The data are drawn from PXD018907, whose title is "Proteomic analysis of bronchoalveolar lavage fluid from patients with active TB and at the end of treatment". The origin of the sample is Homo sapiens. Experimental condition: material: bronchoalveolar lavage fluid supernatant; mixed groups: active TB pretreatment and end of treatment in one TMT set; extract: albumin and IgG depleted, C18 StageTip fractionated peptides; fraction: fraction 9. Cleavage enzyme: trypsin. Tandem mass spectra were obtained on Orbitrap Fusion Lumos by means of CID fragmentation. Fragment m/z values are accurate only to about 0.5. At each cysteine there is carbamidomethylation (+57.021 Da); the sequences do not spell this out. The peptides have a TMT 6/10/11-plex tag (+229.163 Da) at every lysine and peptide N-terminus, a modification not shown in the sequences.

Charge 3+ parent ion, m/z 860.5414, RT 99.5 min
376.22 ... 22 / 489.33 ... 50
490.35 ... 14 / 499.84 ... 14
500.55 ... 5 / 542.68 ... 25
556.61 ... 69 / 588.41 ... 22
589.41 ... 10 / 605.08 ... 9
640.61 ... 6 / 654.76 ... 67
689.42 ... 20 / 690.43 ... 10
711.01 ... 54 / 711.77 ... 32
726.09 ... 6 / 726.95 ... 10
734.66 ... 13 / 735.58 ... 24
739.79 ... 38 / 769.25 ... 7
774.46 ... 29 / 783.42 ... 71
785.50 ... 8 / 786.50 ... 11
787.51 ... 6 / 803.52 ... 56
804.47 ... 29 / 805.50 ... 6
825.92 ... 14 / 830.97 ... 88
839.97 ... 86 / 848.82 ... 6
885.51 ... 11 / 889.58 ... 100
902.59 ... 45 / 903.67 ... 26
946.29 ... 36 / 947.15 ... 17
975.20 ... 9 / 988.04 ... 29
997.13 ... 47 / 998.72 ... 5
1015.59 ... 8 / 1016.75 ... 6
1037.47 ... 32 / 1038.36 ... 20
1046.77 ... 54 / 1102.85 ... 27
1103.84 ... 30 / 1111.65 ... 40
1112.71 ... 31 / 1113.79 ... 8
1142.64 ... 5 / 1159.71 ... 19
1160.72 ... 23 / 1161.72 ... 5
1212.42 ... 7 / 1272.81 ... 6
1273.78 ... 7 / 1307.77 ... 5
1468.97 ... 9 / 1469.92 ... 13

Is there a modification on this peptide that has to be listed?
None.

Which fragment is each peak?
y1 at 376.22; y2 at 489.33; y3 at 588.41; y4 at 689.42; y5 at 803.52; y6 at 902.59; y7 at 1015.59; y9 at 1159.71; y10 at 1272.81; y12 at 1468.97; y15²⁺ at 848.82; b6²⁺ at 499.84; b7 at 1111.65; b7²⁺ at 556.61; b8²⁺ at 605.08; b9 at 1307.77; b9²⁺ at 654.76; b10²⁺ at 711.01; b11²⁺ at 739.79; b12²⁺ at 783.42; b13²⁺ at 839.97; b15²⁺ at 946.29; y5-NH3 at 786.50; y6-NH3 at 885.51; y9-NH3 at 1142.64; y12-H2O²⁺ at 726.09; b12-NH3²⁺ or b12-H2O²⁺ at 774.46; b16-NH3²⁺ or b16-H2O²⁺ at 988.04; b18²⁺ or y8 at 1102.85; y2+i at 490.35; y3+i at 589.41; y4+i at 690.43; y5-NH3+i at 787.51; y5+i at 804.47; y6+i at 903.67; y7+i at 1016.75; b7+i at 1112.71

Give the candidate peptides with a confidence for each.
* EKPAGGIPVLGSLVNTVLK | 0.99

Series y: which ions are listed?
y1, y2, y3, y4, y5, y6, y7, y9, y10, y12 and y15.

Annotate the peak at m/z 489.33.
m/z 489.33 is assigned as y2, that is, the last 2 residues (LK), charge 1+.

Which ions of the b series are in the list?
b6, b7, b8, b9, b10, b11, b12, b13 and b15.

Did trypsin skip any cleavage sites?
Missed cleavages: none.